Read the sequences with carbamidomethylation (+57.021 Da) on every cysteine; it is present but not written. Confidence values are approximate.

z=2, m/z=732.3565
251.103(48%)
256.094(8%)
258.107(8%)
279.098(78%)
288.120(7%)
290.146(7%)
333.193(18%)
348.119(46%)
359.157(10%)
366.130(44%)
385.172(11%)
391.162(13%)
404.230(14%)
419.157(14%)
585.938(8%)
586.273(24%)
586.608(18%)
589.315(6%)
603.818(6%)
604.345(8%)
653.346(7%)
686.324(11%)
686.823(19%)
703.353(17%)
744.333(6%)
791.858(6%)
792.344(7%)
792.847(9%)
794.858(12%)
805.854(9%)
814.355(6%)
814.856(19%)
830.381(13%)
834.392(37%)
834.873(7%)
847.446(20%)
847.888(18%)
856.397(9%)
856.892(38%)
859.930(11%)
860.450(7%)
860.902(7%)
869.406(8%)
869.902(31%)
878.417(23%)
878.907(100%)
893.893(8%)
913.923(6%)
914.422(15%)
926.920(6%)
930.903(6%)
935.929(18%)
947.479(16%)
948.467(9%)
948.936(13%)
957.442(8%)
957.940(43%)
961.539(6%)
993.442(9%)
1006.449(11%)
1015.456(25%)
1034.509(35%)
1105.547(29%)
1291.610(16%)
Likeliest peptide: ATGEASLMNWIDR - high
Modified residues: none
Error: +7.5 ppm
Intensity explained: 16%
Bonds covered: 8 of 12
Observed mass: 1462.698 Da
Stretches of unproven order: A1-T2, G3-E4, W10-I11, D12-R13
Peak identities:
251.103(48%) none
256.094(8%) none
258.107(8%) none
279.098(78%) none
288.120(7%) none
290.146(7%) y2+
333.193(18%) none
348.119(46%) none
359.157(10%) b4+
366.130(44%) none
385.172(11%) none
391.162(13%) none
404.230(14%) none
419.157(14%) none
585.938(8%) none
586.273(24%) none
586.608(18%) none
589.315(6%) y4+
603.818(6%) none
604.345(8%) none
653.346(7%) none
686.324(11%) y5-NH3+
686.823(19%) none
703.353(17%) y5+
744.333(6%) none
791.858(6%) none
792.344(7%) none
792.847(9%) none
794.858(12%) none
805.854(9%) none
814.355(6%) none
814.856(19%) none
830.381(13%) none
834.392(37%) y6+
834.873(7%) none
847.446(20%) none
847.888(18%) none
856.397(9%) none
856.892(38%) none
859.930(11%) none
860.450(7%) none
860.902(7%) none
869.406(8%) none
869.902(31%) none
878.417(23%) none
878.907(100%) none
893.893(8%) none
913.923(6%) none
914.422(15%) none
926.920(6%) none
930.903(6%) none
935.929(18%) none
947.479(16%) y7+
948.467(9%) none
948.936(13%) none
957.442(8%) none
957.940(43%) none
961.539(6%) none
993.442(9%) none
1006.449(11%) none
1015.456(25%) none
1034.509(35%) y8+
1105.547(29%) y9+
1291.610(16%) y11+

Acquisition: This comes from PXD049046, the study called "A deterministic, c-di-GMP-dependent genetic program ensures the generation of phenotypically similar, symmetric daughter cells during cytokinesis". The biological material was derived from Myxococcus xanthus. Sample conditions: material: cells; treatment: biotin 100 µM and cephalexin 35 µg/ml; time: 4 h; medium: 1% CTT liquid medium; extract: streptavidin enrichment of biotinylated proteins, on-bead tryptic digest. Enzymatic digestion was performed using trypsin. Run on Orbitrap Exploris 480, fragmented with HCD.